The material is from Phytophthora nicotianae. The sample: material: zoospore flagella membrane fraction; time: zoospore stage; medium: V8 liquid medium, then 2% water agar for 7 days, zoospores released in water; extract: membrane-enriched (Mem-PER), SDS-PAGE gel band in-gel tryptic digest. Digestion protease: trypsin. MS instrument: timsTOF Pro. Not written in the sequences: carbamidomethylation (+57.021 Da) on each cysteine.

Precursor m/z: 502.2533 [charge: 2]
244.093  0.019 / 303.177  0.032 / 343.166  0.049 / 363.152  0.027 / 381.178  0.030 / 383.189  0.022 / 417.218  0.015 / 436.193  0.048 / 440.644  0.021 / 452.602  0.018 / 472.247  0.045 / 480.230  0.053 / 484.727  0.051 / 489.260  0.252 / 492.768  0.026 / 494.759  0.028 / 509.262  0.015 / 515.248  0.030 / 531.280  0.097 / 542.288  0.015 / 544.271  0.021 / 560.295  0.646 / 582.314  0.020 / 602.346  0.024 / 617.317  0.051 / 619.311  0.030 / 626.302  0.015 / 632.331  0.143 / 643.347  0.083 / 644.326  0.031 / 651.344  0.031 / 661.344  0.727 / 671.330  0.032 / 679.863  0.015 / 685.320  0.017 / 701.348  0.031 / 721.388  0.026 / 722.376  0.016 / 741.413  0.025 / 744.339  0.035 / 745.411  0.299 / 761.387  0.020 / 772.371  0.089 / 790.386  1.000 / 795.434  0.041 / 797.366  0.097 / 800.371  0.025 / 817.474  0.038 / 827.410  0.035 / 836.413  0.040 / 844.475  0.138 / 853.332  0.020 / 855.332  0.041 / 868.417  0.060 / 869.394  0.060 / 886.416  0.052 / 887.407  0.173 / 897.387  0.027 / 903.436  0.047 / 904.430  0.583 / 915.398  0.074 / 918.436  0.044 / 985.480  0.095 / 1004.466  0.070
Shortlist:
* VNETAWQR	very strong
PTMs: none; Molecular formula: C43H66N14O14; Calculated monoisotopic mass: 1002.4883 Da; Precursor error: +3.7 ppm; Share of listed intensity explained: 60%; Cleavages seen: 6 of 7; Order not shown by the fragments: Q7-R8
Fragment ions:
244.09  NE internal
303.18  y2+
343.17  b3+
489.26  y3+
515.25  b5+
542.29  y4-H2O+
560.30  y4+
661.34  y5+
772.37  y6-H2O+
790.39  y6+
886.42  y7-H2O+
887.41  y7-NH3+
904.43  y7+